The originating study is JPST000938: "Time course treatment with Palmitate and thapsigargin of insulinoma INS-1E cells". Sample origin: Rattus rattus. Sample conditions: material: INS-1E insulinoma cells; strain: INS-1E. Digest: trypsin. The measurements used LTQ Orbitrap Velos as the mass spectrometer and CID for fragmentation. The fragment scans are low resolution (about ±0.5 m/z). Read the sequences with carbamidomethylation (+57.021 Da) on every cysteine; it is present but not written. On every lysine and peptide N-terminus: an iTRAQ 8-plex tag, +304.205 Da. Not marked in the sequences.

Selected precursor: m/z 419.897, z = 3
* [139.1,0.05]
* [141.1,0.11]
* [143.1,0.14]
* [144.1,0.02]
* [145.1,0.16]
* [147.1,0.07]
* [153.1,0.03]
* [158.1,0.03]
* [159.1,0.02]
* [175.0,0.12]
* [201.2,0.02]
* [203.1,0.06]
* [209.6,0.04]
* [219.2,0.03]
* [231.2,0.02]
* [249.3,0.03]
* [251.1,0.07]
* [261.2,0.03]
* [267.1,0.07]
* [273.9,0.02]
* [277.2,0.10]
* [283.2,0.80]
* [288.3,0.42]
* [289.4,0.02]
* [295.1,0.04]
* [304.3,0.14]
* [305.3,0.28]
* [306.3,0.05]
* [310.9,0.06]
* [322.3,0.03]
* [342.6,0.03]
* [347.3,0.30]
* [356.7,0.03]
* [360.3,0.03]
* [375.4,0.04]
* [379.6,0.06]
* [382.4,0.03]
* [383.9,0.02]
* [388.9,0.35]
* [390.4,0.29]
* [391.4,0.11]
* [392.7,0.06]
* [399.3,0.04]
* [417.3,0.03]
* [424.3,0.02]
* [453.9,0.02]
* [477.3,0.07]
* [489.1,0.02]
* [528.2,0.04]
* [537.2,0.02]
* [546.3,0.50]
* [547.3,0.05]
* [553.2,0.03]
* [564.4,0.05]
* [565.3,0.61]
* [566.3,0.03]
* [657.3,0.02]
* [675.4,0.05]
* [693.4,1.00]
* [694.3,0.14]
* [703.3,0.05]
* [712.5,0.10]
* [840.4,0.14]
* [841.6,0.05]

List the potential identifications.
LM(ox)FEELR (prob. 99%)

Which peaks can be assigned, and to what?
158.1 is y1-NH3, 175.0 is y1, 273.9 is y4²⁺, 283.2 is b2²⁺, 288.3 is y2, 347.3 is y5²⁺, 390.4 is a1, 399.3 is y3-H2O, 417.3 is y3, 546.3 is y4, 565.3 is b2, 566.3 is b2+i, 693.4 is y5, 694.3 is y5+i, 712.5 is b3, 840.4 is y6

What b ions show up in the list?
b2 and b3.

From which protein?
RNA-splicing ligase RtcB homolog (Rtcb, Q6AYT3, Rattus norvegicus), residues 45 to 51.

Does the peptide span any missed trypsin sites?
Missed cleavages: none.